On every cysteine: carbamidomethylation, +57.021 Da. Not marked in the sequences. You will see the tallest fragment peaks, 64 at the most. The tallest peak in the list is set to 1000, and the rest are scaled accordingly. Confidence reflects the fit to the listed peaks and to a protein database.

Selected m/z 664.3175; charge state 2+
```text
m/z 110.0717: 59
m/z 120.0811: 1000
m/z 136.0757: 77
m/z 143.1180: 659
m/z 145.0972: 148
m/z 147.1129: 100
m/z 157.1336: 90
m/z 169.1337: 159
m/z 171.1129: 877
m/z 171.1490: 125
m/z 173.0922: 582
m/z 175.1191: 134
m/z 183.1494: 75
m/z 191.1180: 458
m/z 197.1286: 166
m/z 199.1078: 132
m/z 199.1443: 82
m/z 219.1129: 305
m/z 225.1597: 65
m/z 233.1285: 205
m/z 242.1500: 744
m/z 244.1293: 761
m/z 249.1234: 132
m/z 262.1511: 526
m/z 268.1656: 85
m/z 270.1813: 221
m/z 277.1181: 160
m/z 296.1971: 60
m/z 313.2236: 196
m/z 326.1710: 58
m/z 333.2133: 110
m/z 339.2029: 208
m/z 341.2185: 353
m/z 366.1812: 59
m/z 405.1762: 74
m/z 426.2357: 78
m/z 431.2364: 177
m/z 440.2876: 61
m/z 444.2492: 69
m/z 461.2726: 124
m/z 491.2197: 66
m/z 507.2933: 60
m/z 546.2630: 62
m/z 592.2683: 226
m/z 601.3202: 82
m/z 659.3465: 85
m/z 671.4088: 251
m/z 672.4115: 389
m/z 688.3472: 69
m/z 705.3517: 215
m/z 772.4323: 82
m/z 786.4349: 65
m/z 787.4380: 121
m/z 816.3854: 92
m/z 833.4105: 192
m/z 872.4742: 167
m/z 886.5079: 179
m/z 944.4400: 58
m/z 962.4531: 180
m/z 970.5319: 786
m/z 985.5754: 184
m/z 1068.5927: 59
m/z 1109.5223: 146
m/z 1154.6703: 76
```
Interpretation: AFFEQLTNDSR, confident, 99%
PTMs: none
Elemental formula: C58H86N16O20
Explained intensity: 28%
Neutral mass: 1326.620 Da
Annotated peaks: y1 (175.1191); y2 (262.1511); y4 (491.2197); y5 (592.2683); y6 (705.3517); y7 (833.4105); y8 (962.4531); y9 (1109.5223); b2 (219.1129); b3 (366.1812); y7-NH3 (816.3854); y8-H2O (944.4400); y9-H2O++ (546.2630); a2 (191.1180); FEQ internal (405.1762); F immonium (120.0811)

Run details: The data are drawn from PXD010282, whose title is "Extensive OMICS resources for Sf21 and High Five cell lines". Organisms in this study: Spodoptera frugiperda and Trichoplusia ni. Experimental condition: strain: Sf21; material: cells; extract: tryptic peptides, high pH reversed-phase prefractionated; method: MaxQuant Andromeda peak list, HCD FTMS. Digestion protease: trypsin. The peak lists were processed by MaxQuant, which moves fragments of known charge to their 1+ m/z.